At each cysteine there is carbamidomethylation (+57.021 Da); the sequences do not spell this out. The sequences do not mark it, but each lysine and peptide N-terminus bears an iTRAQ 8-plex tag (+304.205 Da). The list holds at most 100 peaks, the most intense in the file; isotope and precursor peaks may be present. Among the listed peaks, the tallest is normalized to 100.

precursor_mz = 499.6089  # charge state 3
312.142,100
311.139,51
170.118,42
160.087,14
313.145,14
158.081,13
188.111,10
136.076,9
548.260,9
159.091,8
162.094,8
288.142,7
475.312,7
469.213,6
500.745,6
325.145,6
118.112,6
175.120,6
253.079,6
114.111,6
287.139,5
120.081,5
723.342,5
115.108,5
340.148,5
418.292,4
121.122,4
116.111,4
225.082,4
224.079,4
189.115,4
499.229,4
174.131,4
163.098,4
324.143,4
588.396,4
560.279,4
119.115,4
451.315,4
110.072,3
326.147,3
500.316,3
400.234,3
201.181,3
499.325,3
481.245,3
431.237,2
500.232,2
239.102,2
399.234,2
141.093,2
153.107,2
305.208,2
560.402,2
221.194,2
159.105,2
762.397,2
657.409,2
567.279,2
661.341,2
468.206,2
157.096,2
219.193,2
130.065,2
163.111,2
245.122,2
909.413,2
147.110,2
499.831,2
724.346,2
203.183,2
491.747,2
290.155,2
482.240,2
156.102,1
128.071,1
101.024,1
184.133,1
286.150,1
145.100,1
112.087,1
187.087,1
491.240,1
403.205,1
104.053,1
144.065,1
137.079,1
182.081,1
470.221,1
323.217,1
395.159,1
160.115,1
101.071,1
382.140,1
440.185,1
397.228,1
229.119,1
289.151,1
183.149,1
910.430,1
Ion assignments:
  101.071 immonium Q
  112.087 immonium R-NH3
  114.111 reporter
  115.108 reporter
  116.111 reporter
  118.112 reporter
  119.115 reporter
  121.122 reporter
  136.076 immonium Y
  137.079 immonium Y 13C
  159.091 immonium W
  175.120 y1+
  286.150 y2-NH3+
  418.292 b1+
  431.237 y3+
  475.312 b2+
  560.279 y4+
  560.402 a3+
  588.396 b3+
  723.342 y5+
  724.346 y5+ 13C
  909.413 y6+
Candidates, best first:
- LGLWYEQQR (fairly high, 85%)
- something unlisted (very low, 15%)
PTMs: only the fixed ones; Error: -2.8 ppm; Matched intensity: 17%; Precursor neutral mass: 1495.805 Da; Peptide ends: one end was not made by the enzyme; Residues whose order the peaks leave open: none

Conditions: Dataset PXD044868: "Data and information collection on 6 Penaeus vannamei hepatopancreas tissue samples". Derived from Penaeus vannamei. The sample: material: hepatopancreas; treatment: white spot syndrome virus infection; time: 12 h post infection. Proteolysis was carried out with trypsin. Spectra were acquired on Q Exactive HF.